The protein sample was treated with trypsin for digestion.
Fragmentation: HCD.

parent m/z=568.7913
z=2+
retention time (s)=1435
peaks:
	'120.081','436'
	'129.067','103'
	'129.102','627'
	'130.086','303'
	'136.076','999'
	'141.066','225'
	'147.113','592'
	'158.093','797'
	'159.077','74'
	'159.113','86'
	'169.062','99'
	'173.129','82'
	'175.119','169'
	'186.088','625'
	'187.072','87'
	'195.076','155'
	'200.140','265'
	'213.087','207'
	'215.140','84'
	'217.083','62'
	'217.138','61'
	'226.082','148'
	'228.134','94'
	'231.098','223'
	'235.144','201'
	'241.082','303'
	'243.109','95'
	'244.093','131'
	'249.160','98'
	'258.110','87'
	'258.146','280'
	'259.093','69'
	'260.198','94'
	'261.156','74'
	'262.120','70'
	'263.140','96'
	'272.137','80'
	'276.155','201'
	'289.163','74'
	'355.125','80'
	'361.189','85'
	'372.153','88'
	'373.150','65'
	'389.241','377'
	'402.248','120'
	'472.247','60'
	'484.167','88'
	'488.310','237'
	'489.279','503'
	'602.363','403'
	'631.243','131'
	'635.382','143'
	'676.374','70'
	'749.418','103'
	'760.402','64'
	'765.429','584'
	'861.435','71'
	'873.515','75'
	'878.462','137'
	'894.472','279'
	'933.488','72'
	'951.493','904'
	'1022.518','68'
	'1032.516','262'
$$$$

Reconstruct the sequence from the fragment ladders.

The neutral mass of the precursor (m/z 568.7913, 2+) is 1135.568 Da.

y series | from C-terminus | start H2O + H+ (19.018):
y1 175.119: +156.101 = R
y2 289.163: +114.044 = N
y3 402.248: +113.085 = L/I
y4 489.279: +87.031 = S
y5 602.363: +113.084 = L/I
y6 765.429: +163.066 = Y
y7 894.472: +129.043 = E
y8 951.493: +57.021 = G
Gap between the last y ion and the whole peptide (MH+): 185.08 = a gap consistent with A + N, or G + Q

b ladder from the N-terminus, baseline proton = 1.007:
b2 186.088: +185.081 = a gap consistent with A + N, or G + Q
b3 243.109: +57.021 = G
b4 372.153: +129.044 = E

These singly charged ions give only part of the sequence: [185.081]GEYLSLNR. I and L are not distinguished.

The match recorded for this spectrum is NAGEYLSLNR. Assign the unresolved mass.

The gap of 185.081 is NA, calculated 185.080.
The peptide's calculated mass is 1135.562 Da.

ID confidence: very strong
Peak assignments:
  129.07 internal AG
  136.08 Y immonium
  158.09 a2
  159.08 internal GE-28
  169.06 b2-17
  175.12 y1
  186.09 b2
  187.07 internal GE
  200.14 internal LN-28
  226.08 b3-17
  228.13 internal LN
  243.11 b3
  258.11 internal AGE
  272.14 y2-17
  289.16 y2
  355.13 b4-17
  372.15 b4
  402.25 y3
  489.28 y4
  602.36 y5
  765.43 y6
  894.47 y7
  933.49 y8-18
  951.49 y8
Apparently also in the isolation window: EEENFVLEK (2+), giving y1 147.11, b2 259.09, y2 276.16, y3 389.24, y4 488.31, y5 635.38, y6 749.42, y7 878.46